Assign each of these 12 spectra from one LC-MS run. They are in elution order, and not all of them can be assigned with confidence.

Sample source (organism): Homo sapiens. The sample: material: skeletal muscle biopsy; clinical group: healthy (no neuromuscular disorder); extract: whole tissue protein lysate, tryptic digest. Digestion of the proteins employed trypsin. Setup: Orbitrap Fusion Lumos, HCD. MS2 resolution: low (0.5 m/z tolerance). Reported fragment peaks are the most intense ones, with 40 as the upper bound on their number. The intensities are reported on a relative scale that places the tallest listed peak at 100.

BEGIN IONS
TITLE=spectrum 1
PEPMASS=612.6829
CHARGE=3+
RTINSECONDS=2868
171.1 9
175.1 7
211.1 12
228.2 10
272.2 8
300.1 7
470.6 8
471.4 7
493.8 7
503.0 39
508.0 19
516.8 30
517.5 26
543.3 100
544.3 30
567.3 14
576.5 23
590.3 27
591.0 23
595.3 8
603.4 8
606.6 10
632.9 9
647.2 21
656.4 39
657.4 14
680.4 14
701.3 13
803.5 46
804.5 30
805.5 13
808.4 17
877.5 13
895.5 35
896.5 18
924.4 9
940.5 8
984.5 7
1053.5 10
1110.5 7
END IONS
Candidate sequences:
1. ARPELLQSHFIPTIGR via the M+1 peak | almost certain
Explained peaks: {"175.1": "y1", "543.3": "y5", "272.2": "y5(2+)", "656.4": "y6", "803.5": "y7", "940.5": "y8", "470.6": "y8(2+)", "228.2": "b2", "567.3": "b5", "680.4": "b6", "808.4": "b7", "895.5": "b8", "516.8": "b9(2+)", "590.3": "b10(2+)", "647.2": "b11(2+)", "211.1": "b2-NH3", "877.5": "b8-H2O", "508.0": "b9-H2O(2+)", "606.6": "prec-H2O(3+)", "544.3": "y5+i", "657.4": "y6+i", "896.5": "b8+i"}

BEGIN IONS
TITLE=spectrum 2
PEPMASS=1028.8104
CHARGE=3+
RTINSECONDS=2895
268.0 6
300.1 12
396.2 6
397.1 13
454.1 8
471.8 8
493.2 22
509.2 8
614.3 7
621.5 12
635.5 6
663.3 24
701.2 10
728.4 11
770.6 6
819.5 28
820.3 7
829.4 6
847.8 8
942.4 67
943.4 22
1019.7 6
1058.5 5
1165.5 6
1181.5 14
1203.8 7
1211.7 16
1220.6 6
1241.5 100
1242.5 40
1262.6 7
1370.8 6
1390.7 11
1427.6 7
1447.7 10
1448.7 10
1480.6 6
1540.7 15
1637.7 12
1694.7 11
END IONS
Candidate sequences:
1. GLPGPP[Oxidation]GAP[Oxidation]GPQGFQGPP[Oxidation]GEP[Oxidation]GEP[Oxidation]GASGPMGPR | less likely
2. GLP[Oxidation]GPPGAP[Oxidation]GPQGFQGPP[Oxidation]GEP[Oxidation]GEP[Oxidation]GASGPMGPR | less likely
The peaks do not settle the modification site.
Explained peaks, assuming the first: {"614.3": "y6", "701.2": "y7", "942.4": "y10", "471.8": "y10(2+)", "1241.5": "y13", "621.5": "y13(2+)", "1427.6": "y15", "1540.7": "y16", "770.6": "y16(2+)", "1637.7": "y17", "819.5": "y17(2+)", "1694.7": "y18", "847.8": "y18(2+)", "1211.7": "y25(2+)", "268.0": "b3", "663.3": "b8", "1058.5": "b12", "1262.6": "b14", "1390.7": "b15", "1447.7": "b16", "1448.7": "y31-H2O(2+)", "943.4": "y10+i", "1242.5": "y13+i"}

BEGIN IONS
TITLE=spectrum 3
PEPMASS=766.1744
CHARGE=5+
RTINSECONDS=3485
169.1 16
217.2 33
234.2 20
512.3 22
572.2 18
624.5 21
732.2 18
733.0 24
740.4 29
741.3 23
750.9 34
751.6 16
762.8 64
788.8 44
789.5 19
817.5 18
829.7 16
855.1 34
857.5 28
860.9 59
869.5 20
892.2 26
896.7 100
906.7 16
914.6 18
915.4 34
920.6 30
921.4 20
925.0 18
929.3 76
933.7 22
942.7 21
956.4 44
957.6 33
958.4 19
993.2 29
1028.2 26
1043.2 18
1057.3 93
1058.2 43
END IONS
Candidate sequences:
1. IMAER[Deamidated]EDEELLRPVTTTQHLSEYKSELDFMSK | less likely
2. IMAEREDEELLRPVTTTQ[Deamidated]HLSEYKSELDFMSK | less likely
3. IMAEREDEELLRPVTTTQHLSEYKSELDFMSK via the M+1 peak | less likely
Explained peaks, assuming the first: {"234.2": "y2", "512.3": "y4", "740.4": "y6", "869.5": "y7", "956.4": "y8", "624.5": "y10(2+)", "857.5": "y14(2+)", "1057.3": "b18(2+)", "860.9": "b22(3+)", "915.4": "b23(3+)", "217.2": "a2", "788.8": "b20(3+) or y13(2+)", "762.8": "prec-H2O(5+)", "957.6": "y8+i"}

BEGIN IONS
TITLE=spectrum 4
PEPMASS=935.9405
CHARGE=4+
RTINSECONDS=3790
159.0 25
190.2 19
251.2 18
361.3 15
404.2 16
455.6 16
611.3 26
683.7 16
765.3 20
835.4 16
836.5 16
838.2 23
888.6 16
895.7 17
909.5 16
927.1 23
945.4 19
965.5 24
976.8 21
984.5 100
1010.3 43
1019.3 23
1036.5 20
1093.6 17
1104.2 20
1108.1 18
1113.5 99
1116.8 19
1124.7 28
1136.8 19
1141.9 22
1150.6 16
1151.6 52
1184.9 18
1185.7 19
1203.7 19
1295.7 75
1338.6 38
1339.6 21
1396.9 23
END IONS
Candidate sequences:
1. IHEDKHYPC[Carbamidomethyl]TLVGTWN[Deamidated]TWYGEQDQAVHLWR | about even
2. IHEDKHYPC[Carbamidomethyl]TLVGTWNTWYGEQ[Deamidated]DQAVHLWR | less likely
The peaks do not settle the modification site.
Explained peaks, assuming the first: {"361.3": "y2", "611.3": "y4", "909.5": "y7", "455.6": "y7(2+)", "1338.6": "y11", "1124.7": "y18(2+)", "251.2": "b2", "976.8": "b16(2+)", "1036.5": "y16-H2O(2+)", "159.0": "imm W", "1339.6": "y11+i"}

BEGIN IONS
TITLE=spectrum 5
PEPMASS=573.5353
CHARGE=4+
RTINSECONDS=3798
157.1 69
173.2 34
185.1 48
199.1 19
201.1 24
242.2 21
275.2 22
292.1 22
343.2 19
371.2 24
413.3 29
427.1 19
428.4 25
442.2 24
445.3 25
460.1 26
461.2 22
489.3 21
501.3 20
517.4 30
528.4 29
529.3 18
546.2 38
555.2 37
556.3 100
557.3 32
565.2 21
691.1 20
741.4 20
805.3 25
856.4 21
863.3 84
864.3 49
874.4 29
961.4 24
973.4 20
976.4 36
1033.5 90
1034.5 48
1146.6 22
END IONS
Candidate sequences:
1. ALCDRDVTVTAIGIGDMFHEK | highly likely
Explained peaks: {"413.3": "y3", "863.3": "y7", "976.4": "y8", "1033.5": "y9", "517.4": "y9(2+)", "1146.6": "y10", "185.1": "b2", "874.4": "b8", "973.4": "b9", "856.4": "b8-H2O", "157.1": "a2", "864.3": "y7+i", "1034.5": "y9+i"}

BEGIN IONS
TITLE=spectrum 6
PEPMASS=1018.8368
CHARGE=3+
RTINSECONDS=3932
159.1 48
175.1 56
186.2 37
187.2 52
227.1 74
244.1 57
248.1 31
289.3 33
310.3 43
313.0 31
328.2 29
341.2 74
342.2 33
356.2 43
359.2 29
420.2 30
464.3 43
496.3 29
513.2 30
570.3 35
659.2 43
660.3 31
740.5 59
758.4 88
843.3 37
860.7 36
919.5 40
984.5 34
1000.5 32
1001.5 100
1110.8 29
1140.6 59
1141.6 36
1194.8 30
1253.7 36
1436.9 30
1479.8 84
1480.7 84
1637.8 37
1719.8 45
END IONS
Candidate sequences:
1. VSVGDSASLQC[Carbamidomethyl]QLAGTPEIGVSWYKGDTK via the M+1 peak | highly likely
Explained peaks: {"248.1": "y2", "420.2": "y4", "356.2": "y6(2+)", "984.5": "y8", "1140.6": "y10", "1253.7": "y11", "1479.8": "y13", "740.5": "y13(2+)", "1637.8": "y15", "570.3": "y16(3+)", "187.2": "b2", "1110.8": "y20-H2O(2+)", "159.1": "imm W", "1141.6": "y10+i", "1480.7": "y13+i"}

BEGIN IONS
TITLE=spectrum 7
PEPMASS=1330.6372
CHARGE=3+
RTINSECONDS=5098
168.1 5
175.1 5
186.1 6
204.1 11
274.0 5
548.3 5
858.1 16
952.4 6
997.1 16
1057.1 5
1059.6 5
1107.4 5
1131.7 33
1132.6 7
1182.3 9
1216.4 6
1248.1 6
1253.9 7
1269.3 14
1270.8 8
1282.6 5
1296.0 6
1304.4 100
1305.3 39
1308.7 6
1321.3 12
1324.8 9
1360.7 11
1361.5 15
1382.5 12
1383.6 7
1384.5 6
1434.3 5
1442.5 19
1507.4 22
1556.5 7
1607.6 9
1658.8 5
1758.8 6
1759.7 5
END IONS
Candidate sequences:
1. DNKDGSC[Carbamidomethyl]TVEYIPFTPGDYDVNITFGGRPIPGSPFR via the M+1 peak | highly likely
Explained peaks: {"175.1": "y1", "858.1": "y16(2+)", "997.1": "y18(2+)", "1131.7": "y21(2+)", "1182.3": "y22(2+)", "1304.4": "y24(2+)", "1360.7": "y25(2+)", "1442.5": "y26(2+)", "1556.5": "y28(2+)", "1758.8": "y32(2+)", "1253.9": "y34(3+)", "1269.3": "b11", "1382.5": "b12", "1270.8": "y12-NH3", "1383.6": "b12+i"}

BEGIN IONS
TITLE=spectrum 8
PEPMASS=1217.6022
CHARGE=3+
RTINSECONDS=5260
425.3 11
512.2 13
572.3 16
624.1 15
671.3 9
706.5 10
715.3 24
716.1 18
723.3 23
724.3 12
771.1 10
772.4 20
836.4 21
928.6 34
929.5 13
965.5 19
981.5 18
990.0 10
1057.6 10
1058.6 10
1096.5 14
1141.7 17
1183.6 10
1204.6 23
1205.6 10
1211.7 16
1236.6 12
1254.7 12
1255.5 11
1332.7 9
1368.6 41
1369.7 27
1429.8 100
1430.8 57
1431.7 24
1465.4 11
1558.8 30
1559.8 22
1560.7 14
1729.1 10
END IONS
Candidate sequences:
1. GMNALHVLEMSANPLDNNGIEPGAFEGVTVFHIR via the M+1 peak | highly likely
Explained peaks: {"425.3": "y3", "572.3": "y4", "671.3": "y5", "772.4": "y6", "928.6": "y8", "1057.6": "y9", "1204.6": "y10", "1332.7": "y12", "1429.8": "y13", "715.3": "y13(2+)", "1558.8": "y14", "1141.7": "y21(2+)", "723.3": "b7", "836.4": "b8", "965.5": "b9", "1096.5": "b10", "1183.6": "b11", "1254.7": "b12", "1368.6": "b13", "990.0": "b19(2+)", "1236.6": "b12-H2O", "724.3": "b7+i", "929.5": "y8+i", "1205.6": "y10+i", "1255.5": "b12+i", "1369.7": "b13+i", "1430.8": "y13+i", "1559.8": "y14+i"}

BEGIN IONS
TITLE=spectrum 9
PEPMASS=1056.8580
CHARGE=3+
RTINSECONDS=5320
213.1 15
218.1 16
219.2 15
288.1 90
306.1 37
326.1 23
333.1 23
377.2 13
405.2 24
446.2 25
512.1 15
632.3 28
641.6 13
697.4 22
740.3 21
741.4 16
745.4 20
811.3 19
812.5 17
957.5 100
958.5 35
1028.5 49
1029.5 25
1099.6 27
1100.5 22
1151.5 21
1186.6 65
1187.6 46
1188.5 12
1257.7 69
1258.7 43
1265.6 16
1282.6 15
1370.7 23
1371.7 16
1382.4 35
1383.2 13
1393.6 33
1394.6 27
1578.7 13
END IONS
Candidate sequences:
1. GTFVPDILHGNFQ[Deamidated]EGGQLASAAPDLWIDAK | less likely
2. GTFVPDILHGNFQEGGQ[Deamidated]LASAAPDLWIDAK | less likely
3. GTFVPDILHGNFQEGGQLASAAPDLWIDAK via the M+1 peak | less likely
4. GTFVPDILHGN[Deamidated]FQEGGQLASAAPDLWIDAK | less likely
Explained peaks, assuming the first: {"218.1": "y2", "333.1": "y3", "446.2": "y4", "632.3": "y5", "745.4": "y6", "957.5": "y8", "1028.5": "y9", "1099.6": "y10", "1186.6": "y11", "1257.7": "y12", "1370.7": "y13", "1382.4": "y26(2+)", "306.1": "b3", "405.2": "b4", "1151.5": "b11", "288.1": "b3-H2O", "377.2": "a4", "958.5": "y8+i", "1029.5": "y9+i", "1100.5": "y10+i", "1187.6": "y11+i", "1258.7": "y12+i", "1371.7": "y13+i"}

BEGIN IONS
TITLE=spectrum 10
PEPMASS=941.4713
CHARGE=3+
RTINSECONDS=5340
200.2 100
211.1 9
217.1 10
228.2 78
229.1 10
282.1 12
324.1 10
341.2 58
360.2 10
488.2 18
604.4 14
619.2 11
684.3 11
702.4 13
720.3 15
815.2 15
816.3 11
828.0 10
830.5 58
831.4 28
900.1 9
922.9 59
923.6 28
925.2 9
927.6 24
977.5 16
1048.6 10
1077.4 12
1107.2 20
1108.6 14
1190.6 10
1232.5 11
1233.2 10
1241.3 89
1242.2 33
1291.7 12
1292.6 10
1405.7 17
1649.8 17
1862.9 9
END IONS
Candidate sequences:
1. NLIPFDQMTIEDLNEAFPETKLDK via the M+1 peak | highly likely
Explained peaks: {"604.4": "y5", "830.5": "y7", "977.5": "y8", "1048.6": "y9", "1291.7": "y11", "1862.9": "y16", "1241.3": "y21(2+)", "828.0": "y21(3+)", "228.2": "b2", "341.2": "b3", "922.9": "b16(2+)", "211.1": "b2-NH3", "324.1": "b3-NH3", "200.2": "a2", "831.4": "y7+i", "1292.6": "y11+i"}

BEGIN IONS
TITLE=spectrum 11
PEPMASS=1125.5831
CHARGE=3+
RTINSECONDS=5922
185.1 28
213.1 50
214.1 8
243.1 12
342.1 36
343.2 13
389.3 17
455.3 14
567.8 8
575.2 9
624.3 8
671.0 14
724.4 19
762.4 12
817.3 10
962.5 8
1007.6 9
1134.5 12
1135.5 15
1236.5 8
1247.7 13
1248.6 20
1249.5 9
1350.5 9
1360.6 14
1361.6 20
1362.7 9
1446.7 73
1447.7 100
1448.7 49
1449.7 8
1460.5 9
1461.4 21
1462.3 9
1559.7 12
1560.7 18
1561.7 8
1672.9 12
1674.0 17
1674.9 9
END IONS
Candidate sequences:
1. VLELPYQGEELSMVILLPDDIEDESTGLKK via the M+1 peak | about even
Explained peaks: {"762.4": "y7", "1446.7": "y13", "1559.7": "y14", "1672.9": "y15", "1460.5": "y26(2+)", "213.1": "b2", "342.1": "b3", "455.3": "b4", "185.1": "a2", "1560.7": "a14"}

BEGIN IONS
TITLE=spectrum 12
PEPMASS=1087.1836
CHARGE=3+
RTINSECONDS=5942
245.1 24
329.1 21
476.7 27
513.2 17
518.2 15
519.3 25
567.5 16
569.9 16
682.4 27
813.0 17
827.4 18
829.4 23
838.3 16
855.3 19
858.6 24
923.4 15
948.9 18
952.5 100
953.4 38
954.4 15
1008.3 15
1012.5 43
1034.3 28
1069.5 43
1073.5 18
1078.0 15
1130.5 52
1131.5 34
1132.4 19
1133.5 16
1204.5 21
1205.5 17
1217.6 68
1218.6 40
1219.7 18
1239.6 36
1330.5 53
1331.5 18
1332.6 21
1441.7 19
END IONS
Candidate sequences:
1. MLYDQAQLAVAYSQAFQLSGDEFYSDVAK via the M+1 peak | highly likely
Explained peaks: {"519.3": "y5", "682.4": "y6", "829.4": "y7", "1073.5": "y9", "1130.5": "y10", "1217.6": "y11", "1330.5": "y12", "245.1": "b2", "1034.3": "b9", "567.5": "b10(2+)", "1204.5": "b11", "827.4": "b15(2+)", "1441.7": "y13-NH3", "1012.5": "b18-H2O(2+)", "1131.5": "y10+i", "1205.5": "b11+i", "1218.6": "y11+i", "1331.5": "y12+i"}